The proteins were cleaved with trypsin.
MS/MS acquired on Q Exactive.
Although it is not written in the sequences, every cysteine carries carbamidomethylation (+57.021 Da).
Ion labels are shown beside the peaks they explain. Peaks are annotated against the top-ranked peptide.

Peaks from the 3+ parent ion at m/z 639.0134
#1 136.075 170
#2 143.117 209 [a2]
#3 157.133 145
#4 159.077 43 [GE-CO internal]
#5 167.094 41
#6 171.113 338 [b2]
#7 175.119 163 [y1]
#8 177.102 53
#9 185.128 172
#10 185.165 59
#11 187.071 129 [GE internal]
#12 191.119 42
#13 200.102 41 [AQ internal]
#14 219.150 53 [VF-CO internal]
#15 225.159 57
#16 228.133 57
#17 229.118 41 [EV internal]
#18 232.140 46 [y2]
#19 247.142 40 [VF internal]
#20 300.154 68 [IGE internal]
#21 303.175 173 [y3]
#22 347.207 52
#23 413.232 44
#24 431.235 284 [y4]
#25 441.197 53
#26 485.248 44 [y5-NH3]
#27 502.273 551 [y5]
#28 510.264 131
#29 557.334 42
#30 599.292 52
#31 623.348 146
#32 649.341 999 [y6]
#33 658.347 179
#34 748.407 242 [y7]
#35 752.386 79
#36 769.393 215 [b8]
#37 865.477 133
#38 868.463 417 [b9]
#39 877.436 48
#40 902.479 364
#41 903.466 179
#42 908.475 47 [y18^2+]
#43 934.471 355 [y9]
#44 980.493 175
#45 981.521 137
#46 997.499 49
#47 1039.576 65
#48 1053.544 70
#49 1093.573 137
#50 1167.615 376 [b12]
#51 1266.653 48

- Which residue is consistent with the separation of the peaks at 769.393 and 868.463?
  The gap comes to 99.070. The residue that fits is valine (V), residue mass 99.068.

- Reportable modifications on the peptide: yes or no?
  No modification to report.

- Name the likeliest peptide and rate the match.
  VAVFTHGGVIGEVFAQAGR
ID confidence: high, 99%
Probable second peptide in the scan: LALDLEIATYR (2+, m/z 639.36): 185.128 (b2) | 510.264 (y4) | 623.348 (y5) | 752.386 (y6) | 865.477 (y7)